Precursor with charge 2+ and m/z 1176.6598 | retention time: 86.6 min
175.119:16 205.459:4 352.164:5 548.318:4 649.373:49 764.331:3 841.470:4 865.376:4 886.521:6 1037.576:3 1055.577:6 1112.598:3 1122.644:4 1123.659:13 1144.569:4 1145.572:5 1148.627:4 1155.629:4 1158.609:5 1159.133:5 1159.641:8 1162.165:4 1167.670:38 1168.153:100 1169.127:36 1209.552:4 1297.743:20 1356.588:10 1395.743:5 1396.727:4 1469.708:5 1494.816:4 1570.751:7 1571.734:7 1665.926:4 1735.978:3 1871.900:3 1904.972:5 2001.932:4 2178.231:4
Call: QLSLSAAAVVDSAPRPLQPYLR
Confidence in the match: 0.60
Other candidates: none close
Fragment ions:
parent-NH3 2+	1168.153
y11 2+	649.373
parent-H2O 2+	1167.670
y11	1297.743
y1	175.119
y7	886.521
b11	1055.577
y12-NH3	1395.743
y13-NH3	1494.816
b9	841.470
y9-NH3	1122.644
b21	2178.231
y4	548.318
b11-H2O	1037.576
y16-NH3	1735.978

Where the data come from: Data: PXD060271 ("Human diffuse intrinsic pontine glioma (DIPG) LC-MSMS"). Species of origin: Homo sapiens. Sample conditions: material: cells; extract: anti-Flag immunoprecipitation. Enzyme: trypsin. Spectra were acquired by HCD fragmentation; the instrument was Q Exactive HF.